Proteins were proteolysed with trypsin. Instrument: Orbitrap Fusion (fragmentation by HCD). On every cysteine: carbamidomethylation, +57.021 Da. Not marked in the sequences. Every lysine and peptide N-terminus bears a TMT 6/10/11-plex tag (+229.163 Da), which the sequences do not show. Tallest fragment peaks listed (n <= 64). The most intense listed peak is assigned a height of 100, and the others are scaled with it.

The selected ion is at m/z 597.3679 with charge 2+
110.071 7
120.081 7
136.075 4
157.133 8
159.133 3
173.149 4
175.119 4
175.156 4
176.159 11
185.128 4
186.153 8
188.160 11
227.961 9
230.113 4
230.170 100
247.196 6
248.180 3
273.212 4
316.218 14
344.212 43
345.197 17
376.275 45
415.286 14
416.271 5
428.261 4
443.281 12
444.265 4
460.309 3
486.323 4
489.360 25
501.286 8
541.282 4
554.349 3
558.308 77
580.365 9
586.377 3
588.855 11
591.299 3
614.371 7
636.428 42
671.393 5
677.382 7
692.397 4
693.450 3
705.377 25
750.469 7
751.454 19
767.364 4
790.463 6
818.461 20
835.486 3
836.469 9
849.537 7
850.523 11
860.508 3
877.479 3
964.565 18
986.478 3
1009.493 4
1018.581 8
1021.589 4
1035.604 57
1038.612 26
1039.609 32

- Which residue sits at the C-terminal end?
  Lysine, written K.

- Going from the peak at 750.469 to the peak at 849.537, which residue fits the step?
  The spacing of 99.068 matches valine (V), whose residue mass is 99.068.

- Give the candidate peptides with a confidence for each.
  DVGLGFK
Confidence in the match: near certain, 99%

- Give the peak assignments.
  230.170 -> whole tag; 376.275 -> y1; 818.461 -> b6; 345.197 -> b1; 588.855 -> precursor-17^2; 580.365 -> y3; 501.286 -> b3; 120.081 -> immonium F; 750.469 -> y5; 614.371 -> b4; 849.537 -> y6; 790.463 -> a6; 671.393 -> b5; 416.271 -> a2; 444.265 -> b2; 586.377 -> a4; 693.450 -> y4

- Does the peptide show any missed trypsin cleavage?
  The peptide contains none.

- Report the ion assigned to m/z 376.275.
  m/z 376.275 is labelled y1, which refers to the last residue (K), charge 1+.

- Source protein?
  Small ribosomal subunit protein uS17 (RpS11, Q0E9B6), residues 36 to 42.